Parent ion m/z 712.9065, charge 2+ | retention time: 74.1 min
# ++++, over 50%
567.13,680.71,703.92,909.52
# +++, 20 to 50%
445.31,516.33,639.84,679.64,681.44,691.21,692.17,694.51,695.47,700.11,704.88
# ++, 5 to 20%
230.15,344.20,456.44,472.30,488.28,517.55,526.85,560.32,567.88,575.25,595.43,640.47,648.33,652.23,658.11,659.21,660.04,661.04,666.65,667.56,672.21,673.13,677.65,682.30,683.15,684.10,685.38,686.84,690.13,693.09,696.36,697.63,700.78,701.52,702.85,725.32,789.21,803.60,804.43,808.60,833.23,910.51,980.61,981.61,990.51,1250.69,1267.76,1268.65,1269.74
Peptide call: (tmt)-NTAPSPGPSVIR
P(correct): 90%
Calculated monoisotopic mass: 1423.7986 Da; Precursor mass error: -0.1 ppm; Backbone bonds with an ion: 5 of 11; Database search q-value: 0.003; Taxon: Homo sapiens
Assigned peaks: 344.20 -> b1 | 445.31 -> b2 | 456.44 -> y4-18 | 488.28 -> a3 | 516.33 -> b3 | 595.43 -> b4-18 | 703.92 -> precursor-18^2+ | 725.32 -> y7 | 909.52 -> y9 | 910.51 -> y9 M+1 | 980.61 -> y10 | 981.61 -> y10 M+1 | 1250.69 -> b11

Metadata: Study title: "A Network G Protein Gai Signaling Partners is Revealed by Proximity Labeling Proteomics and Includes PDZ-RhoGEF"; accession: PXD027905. The material is from Homo sapiens. Enzyme used for proteolysis: trypsin. The measurements used Orbitrap Fusion as the mass spectrometer and CID for fragmentation. Fragments were measured at unit resolution, so match them within 0.5 m/z.